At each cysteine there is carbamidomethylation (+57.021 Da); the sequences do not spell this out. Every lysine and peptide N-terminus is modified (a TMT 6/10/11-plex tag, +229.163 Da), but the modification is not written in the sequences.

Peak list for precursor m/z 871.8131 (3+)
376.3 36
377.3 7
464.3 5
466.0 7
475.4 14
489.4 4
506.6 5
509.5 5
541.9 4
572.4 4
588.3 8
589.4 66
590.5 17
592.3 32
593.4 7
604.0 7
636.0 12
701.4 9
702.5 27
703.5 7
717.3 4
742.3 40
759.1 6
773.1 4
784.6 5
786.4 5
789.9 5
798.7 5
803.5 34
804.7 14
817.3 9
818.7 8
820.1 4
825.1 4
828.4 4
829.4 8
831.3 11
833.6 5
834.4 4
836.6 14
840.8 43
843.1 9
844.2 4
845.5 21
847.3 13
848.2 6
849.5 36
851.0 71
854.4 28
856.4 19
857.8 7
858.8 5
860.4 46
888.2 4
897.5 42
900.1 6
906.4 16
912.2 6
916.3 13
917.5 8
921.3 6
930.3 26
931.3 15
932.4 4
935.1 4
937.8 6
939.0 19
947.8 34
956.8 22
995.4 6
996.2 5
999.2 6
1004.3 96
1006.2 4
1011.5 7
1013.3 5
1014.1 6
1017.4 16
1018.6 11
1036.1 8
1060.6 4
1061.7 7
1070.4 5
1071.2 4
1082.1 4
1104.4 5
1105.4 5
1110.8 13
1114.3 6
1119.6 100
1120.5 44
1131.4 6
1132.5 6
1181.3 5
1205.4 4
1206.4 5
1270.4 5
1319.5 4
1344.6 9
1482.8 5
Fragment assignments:
| m/z | ion |
|---|---|
| 376.3 | y1 |
| 475.4 | y2 |
| 589.4 | y3 |
| 702.5 | y4 |
| 803.5 | y5 |
| 464.3 | b2 |
| 592.3 | b3 |
| 817.3 | b5 |
| 930.3 | b6 |
| 1482.8 | b11 |
| 742.3 | b11²⁺ |
| 849.5 | b13²⁺ |
| 906.4 | b14²⁺ |
| 956.8 | b15²⁺ |
| 1119.6 | b18²⁺ |
| 1004.3 | b16-H2O²⁺ |
| 1110.8 | b18-H2O²⁺ |
| 1017.4 | b7 or y7 |
| 377.3 | y1 13C |
| 590.5 | y3 13C |
| 593.4 | b3 13C |
| 703.5 | y4 13C |
| 931.3 | b6 13C |
Top candidate: AYQPQISSTNYNTLTLNVK, 99%
Chemical formula: C111[13C]8H191N27[15N]2O36 | Mass error: -1.6 ppm | Intensity explained: 45% | Protein match: Laminin subunit alpha-1 (LAMA1, P25391) | Neutral mass: 2612.417 Da | Order not fixed by the main ion series: A1-Y2, P4-Q5, S7-Y11, N12-T13

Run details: Organism(s): Homo sapiens. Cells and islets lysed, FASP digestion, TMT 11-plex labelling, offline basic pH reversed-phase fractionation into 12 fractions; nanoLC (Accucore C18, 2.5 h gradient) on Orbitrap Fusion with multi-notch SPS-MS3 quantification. The sample: run type: fraction series; material: hiPSC-derived pancreatic endocrine cells and adult pancreatic islets (mixed in TMT pool); extract: basic pH reversed-phase peptide fraction. The proteins were cleaved with trypsin. Instrument: Orbitrap Fusion; fragmentation: CID. Fragment m/z values are accurate only to about 0.5.